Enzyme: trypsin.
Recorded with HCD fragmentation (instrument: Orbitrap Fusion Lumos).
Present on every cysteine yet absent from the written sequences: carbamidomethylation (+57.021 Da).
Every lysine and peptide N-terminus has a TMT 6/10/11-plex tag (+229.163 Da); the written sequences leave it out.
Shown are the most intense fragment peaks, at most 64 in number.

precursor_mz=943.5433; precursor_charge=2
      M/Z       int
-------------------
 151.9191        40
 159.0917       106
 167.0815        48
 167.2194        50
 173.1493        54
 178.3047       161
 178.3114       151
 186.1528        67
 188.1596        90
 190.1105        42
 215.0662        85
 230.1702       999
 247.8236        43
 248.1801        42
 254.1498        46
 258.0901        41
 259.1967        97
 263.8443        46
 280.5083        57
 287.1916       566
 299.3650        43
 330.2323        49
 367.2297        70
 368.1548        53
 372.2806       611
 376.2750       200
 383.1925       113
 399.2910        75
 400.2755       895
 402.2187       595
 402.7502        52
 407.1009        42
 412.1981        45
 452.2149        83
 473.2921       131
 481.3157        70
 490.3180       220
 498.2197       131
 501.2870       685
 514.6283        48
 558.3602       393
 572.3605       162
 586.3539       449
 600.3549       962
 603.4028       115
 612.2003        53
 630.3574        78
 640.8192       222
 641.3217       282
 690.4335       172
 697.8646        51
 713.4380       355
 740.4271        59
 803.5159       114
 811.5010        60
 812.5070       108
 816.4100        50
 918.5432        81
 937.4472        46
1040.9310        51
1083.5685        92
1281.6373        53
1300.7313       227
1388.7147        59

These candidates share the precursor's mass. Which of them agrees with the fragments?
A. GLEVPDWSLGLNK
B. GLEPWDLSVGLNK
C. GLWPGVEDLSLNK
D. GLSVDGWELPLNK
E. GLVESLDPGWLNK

Chosen: C (GLWPGVEDLSLNK). b and y ions matched: 5 for A, 5 for B, 12 for C, 6 for D and 5 for E.

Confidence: almost certain, 99%
Annotated peaks: intact tag (230.17), b2+ (400.28), a2+ (372.28), b1+ (287.19), b3+ (586.35), a3+ (558.36), y10+ (1300.73), y2+ (490.32), y1+ (376.28), y4+ (690.43), internal PGVED (498.22), y2-NH3+ (473.29), y3+ (603.40), y5+ (803.52), internal PGVE (383.19), imm W (159.09), a1+ (259.20), b8+ (1083.57), y6+ (918.54), b5+ (740.43), internal PGV (254.15)